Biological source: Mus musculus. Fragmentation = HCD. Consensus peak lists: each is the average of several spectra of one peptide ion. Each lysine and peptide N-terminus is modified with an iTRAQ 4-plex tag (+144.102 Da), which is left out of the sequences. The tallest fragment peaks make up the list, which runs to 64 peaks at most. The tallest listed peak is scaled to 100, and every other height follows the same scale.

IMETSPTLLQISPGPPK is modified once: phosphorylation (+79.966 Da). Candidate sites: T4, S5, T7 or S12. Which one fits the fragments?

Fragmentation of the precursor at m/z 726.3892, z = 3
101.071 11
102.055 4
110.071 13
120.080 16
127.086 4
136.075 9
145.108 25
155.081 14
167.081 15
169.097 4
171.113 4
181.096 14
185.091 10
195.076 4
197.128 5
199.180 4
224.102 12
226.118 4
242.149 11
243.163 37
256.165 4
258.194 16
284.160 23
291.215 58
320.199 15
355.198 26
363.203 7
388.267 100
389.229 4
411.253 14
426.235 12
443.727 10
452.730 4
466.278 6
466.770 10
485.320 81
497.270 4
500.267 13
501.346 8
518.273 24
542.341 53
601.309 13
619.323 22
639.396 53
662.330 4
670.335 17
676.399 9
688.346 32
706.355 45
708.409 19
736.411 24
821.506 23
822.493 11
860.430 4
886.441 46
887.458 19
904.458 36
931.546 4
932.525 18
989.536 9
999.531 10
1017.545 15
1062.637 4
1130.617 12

The modified residue is S12: IMETSPTLLQIS(+79.97)PGPPK. The modification must be on S12, not on T7, to fit b7 at 904.458, b8 at 1017.545 and b9 at 1130.617. Compatible with b5 at 706.355, y12++ at 736.411 and b7 at 904.458: S12. Not compatible: S5. Supporting ion data: b5 at 706.355, y12++ at 736.411 and b7 at 904.458. Fit: S12, not T4.

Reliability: almost certain, 99%
Peak annotations: y1 = 291.22, y2 = 388.27, y3 = 485.32, y3++ = 243.16, y4 = 542.34, y5 = 639.40, y5++ = 320.20, y12++ = 736.41, b1 = 258.19, b2 = 389.23, b3 = 518.27, b4 = 619.32, b5 = 706.36, b7 = 904.46, b8 = 1017.55, b9 = 1130.62, y6-H3PO4 = 708.41, y7-H3PO4 = 821.51, y7-H3PO4++ = 411.25, y9-H3PO4 = 1062.64, b3-H2O = 500.27, b4-H2O = 601.31, b5-H2O = 688.35, b7-H2O = 886.44, b8-H2O = 999.53, a8 = 989.54, int PG-CO = 127.09, int PG = 155.08, int SP-H2O = 167.08, int SP = 185.09, int LQ = 242.15, immonium Q = 101.07, immonium E = 102.06, intact tag = 145.11, b7-H2O M+1 = 887.46